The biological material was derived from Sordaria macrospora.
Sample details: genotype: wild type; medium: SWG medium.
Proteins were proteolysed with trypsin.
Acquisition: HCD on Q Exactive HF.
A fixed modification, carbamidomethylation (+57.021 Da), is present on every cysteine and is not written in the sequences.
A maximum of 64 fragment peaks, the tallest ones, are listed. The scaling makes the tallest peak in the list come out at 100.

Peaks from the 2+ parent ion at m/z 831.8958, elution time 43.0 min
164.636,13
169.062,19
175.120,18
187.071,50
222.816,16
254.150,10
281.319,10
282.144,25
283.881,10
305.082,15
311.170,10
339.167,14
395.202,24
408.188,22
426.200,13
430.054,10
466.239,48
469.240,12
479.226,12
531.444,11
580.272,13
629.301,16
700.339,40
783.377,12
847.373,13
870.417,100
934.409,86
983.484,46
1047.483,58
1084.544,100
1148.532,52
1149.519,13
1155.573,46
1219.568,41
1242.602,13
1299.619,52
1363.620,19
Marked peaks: y1 = 175.120, y3 = 395.202, y4 = 466.239, y5 = 629.301, y6 = 700.339, y7 = 847.373, y8 = 934.409, y9 = 1047.483, y10 = 1148.532, y11 = 1219.568, y13 = 1363.620, b2 = 187.071, y7-CH4SO = 783.377, y9-CH4SO = 983.484, y10-CH4SO = 1084.544, y11-CH4SO = 1155.573, y12-CH4SO = 1242.602, y13-CH4SO = 1299.619, b2-H2O = 169.062, b3-H2O = 282.144, b4-H2O = 339.167, b5-H2O = 426.200
Peptide candidates:
  EGLGSATLSM(ox)AYAGYR	near certain, 99%
PTMs: oxidation on M10
Matched intensity: 74%
Bond coverage: 12 of 15
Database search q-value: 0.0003
Organism: Sordaria macrospora
Observed mass: 1661.777 Da